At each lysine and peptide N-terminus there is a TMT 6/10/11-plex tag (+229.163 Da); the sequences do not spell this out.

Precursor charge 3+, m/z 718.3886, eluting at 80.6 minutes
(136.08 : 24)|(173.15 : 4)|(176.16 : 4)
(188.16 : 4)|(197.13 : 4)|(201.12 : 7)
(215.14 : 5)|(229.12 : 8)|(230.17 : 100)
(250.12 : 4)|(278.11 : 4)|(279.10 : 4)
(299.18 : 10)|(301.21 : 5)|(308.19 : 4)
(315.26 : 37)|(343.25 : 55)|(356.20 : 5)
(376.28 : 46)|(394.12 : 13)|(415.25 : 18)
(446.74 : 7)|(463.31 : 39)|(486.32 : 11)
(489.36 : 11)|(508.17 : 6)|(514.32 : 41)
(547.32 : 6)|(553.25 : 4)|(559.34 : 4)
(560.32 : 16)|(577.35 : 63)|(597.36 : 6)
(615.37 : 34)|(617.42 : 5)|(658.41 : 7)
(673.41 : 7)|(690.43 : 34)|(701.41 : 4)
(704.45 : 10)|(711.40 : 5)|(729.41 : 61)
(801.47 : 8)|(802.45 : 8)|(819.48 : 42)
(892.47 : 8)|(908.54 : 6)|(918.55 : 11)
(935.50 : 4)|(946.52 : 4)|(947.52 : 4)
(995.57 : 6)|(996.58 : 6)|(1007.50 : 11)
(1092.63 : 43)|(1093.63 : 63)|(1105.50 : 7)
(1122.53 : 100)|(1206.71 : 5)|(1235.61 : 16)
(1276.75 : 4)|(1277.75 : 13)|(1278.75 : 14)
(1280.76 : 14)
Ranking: {"ANVTNYDDLVELNSK": "very high, 99%"}
PTMs: only the fixed ones
Molecular formula: C88[13C]8H155N21[15N]2O32
Theoretical neutral mass: 2152.1418 Da
Precursor mass error: +1.0 ppm
Matched intensity: 68%
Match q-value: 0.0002
Protein match: Short-chain dehydrogenase/reductase 3 (Dmel\CG13833, Q9VCS2)
Organism: Drosophila melanogaster
Precursor neutral mass: 2152.144 Da
Residues the ladder does not order: none
Matched peaks: 376.28 [y1+] | 463.31 [y2+] | 577.35 [y3+] | 690.43 [y4+] | 819.48 [y5+] | 918.55 [y6+] | 301.21 [b1+] | 415.25 [b2+] | 514.32 [b3+] | 615.37 [b4+] | 729.41 [b5+] | 892.47 [b6+] | 1007.50 [b7+] | 1122.53 [b8+] | 1235.61 [b9+] | 559.34 [y3-H2O+] | 560.32 [y3-NH3+] | 673.41 [y4-NH3+] | 801.47 [y5-H2O+] | 802.45 [y5-NH3+] | 597.36 [b4-H2O+] | 711.40 [b5-H2O+] | 1105.50 [b8-NH3+] | 486.32 [a3+] | 701.41 [a5+] | 201.12 [internal VT] | 229.12 [internal DL] | 250.12 [internal NY-CO] | 278.11 [internal NY] | 279.10 [internal YD] | 394.12 [internal YDD] | 508.17 [internal NYDD] | 136.08 [imm(Y)] | 230.17 [tag ion]
Probable co-eluting peptide: LPSGFSQLK, charge 2, m/z 717.94; its peaks: 489.36 [y2+] | 617.42 [y3+] | 704.45 [y4+] | 908.54 [y6+] | 946.52 [b7+] | 995.57 [y7+] | 1092.63 [y8+]

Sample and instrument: The sample was sourced from Drosophila melanogaster. Protease: trypsin. How were the spectra acquired? On Orbitrap Fusion, using HCD.